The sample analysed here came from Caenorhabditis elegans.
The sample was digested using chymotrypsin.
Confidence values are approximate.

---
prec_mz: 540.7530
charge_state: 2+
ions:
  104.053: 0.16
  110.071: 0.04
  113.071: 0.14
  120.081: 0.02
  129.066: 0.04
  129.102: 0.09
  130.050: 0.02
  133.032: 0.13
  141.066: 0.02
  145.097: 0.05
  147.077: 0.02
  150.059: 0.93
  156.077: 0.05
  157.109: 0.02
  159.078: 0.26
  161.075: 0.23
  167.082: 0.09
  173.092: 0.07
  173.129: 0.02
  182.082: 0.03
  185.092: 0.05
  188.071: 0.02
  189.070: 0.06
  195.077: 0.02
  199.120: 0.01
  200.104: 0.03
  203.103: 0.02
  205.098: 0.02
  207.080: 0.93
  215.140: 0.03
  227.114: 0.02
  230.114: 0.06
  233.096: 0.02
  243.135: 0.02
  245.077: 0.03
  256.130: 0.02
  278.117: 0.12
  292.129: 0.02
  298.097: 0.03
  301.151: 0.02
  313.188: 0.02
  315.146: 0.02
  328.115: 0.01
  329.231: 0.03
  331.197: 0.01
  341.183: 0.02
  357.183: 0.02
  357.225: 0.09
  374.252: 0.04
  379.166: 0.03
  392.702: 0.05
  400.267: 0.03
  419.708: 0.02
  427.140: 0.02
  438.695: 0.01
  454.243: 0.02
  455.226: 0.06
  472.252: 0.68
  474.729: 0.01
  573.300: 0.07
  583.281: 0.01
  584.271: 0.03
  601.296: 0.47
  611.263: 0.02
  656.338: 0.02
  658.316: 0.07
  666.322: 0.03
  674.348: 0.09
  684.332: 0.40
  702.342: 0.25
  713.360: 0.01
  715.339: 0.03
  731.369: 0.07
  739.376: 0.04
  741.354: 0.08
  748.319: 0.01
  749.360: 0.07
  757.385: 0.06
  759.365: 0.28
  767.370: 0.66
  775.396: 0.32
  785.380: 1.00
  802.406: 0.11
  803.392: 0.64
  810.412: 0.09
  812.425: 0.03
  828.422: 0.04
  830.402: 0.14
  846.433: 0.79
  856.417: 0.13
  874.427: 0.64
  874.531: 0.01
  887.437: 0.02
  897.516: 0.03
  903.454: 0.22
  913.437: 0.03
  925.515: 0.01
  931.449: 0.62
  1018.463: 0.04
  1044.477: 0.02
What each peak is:
y1: 150.059
y2: 207.080
y3: 278.117
y4: 379.166
b3: 357.225
b4: 472.252
b5: 601.296
b5++: 301.151
b6: 702.342
b7: 803.392
b8: 874.427
b9: 931.449
y2-H2O: 189.070
b2-NH3: 227.114
b4-H2O: 454.243
b4-NH3: 455.226
b5-H2O: 583.281
b5-NH3: 584.271
b6-H2O: 684.332
b7-H2O: 785.380
b8-H2O: 856.417
b9-H2O: 913.437
a3: 329.231
a5: 573.300
a6: 674.348
a7: 775.396
a8: 846.433
a9: 903.454
internal-AG: 129.066
internal-TA-CO: 145.097
internal-TA: 173.092
internal-TT-H2O: 185.092
internal-TT: 203.103
internal-TAG: 230.114
internal-DE: 245.077
imm M: 104.053
Possible sequences: {"RSIDETTAGM": "99%"}
Error: -0.3 ppm; Intensity explained: 71%; Bonds covered: 7 of 9; From protein: Splicing factor U2AF 65 kDa subunit (uaf-1, P90978); Organism: Caenorhabditis elegans; Specificity: one end was not made by the enzyme; Order not fixed by the main ion series: R1-I3